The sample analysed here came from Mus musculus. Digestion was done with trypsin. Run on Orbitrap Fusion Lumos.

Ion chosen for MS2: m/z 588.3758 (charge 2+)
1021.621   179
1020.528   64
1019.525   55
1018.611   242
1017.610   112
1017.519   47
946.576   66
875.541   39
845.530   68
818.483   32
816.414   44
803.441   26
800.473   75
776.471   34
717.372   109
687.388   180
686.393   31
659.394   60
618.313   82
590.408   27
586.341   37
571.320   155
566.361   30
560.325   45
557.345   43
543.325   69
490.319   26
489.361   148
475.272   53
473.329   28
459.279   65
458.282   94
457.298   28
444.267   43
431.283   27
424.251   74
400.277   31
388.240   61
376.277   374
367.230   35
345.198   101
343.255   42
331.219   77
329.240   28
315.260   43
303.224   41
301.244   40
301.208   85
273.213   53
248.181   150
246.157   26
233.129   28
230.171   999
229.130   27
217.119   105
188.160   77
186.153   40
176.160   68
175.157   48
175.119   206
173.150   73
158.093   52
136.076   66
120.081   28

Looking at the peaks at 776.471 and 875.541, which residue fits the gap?
The gap equals 99.070 and corresponds to valine (V), which has a residue mass of 99.068.

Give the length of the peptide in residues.
The peptide has 7 residues.

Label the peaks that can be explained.
intact tag at 230.171 | y1 at 376.277 | b5 at 687.388 | y2 at 489.361 | b1 at 301.208 | b6 at 800.473 | a5 at 659.394 | a1 at 273.213 | y6 at 875.541 | b4 at 586.341 | y5 at 776.471 | b2 at 400.277 | b3 at 457.298 | y3 at 590.408

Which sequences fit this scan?
1. [+229.1629]-AVGETLK[+229.1629] - 0.98